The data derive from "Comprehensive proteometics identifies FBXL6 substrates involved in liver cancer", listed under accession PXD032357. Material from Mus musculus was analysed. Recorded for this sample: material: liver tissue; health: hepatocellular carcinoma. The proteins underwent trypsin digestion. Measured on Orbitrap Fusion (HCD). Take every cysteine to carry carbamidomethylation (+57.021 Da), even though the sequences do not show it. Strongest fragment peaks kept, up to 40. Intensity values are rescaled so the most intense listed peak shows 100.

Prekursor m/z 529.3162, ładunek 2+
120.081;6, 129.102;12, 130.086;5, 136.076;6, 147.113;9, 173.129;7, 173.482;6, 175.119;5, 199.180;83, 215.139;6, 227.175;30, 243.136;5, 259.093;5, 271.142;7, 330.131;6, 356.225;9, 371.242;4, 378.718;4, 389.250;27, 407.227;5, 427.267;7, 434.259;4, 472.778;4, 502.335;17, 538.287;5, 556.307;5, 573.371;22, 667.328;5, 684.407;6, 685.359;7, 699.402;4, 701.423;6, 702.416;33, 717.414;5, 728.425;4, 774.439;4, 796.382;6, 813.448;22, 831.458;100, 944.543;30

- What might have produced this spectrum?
  LLEEALK[+114.0429]K, confident, 99%

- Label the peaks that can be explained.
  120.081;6 [?], 129.102;12 [y1-18], 130.086;5 [y1-17], 136.076;6 [?], 147.113;9 [y1], 173.129;7 [?], 173.482;6 [?], 175.119;5 [?], 199.180;83 [a2], 215.139;6 [LE-28 internal], 227.175;30 [b2], 243.136;5 [LE internal], 259.093;5 [EE internal], 271.142;7 [?], 330.131;6 [EEA internal], 356.225;9 [?], 371.242;4 [y2-18], 378.718;4 [?], 389.250;27 [y2], 407.227;5 [y6-18^2], 427.267;7 [ALK[+114.0429] internal], 434.259;4 [?], 472.778;4 [y7^2], 502.335;17 [y3], 538.287;5 [b5-18], 556.307;5 [EALK[+114.0429] internal], 573.371;22 [y4], 667.328;5 [?], 684.407;6 [y5-18], 685.359;7 [?], 699.402;4 [?], 701.423;6 [?], 702.416;33 [y5], 717.414;5 [?], 728.425;4 [?], 774.439;4 [?], 796.382;6 [?], 813.448;22 [y6-18], 831.458;100 [y6], 944.543;30 [y7]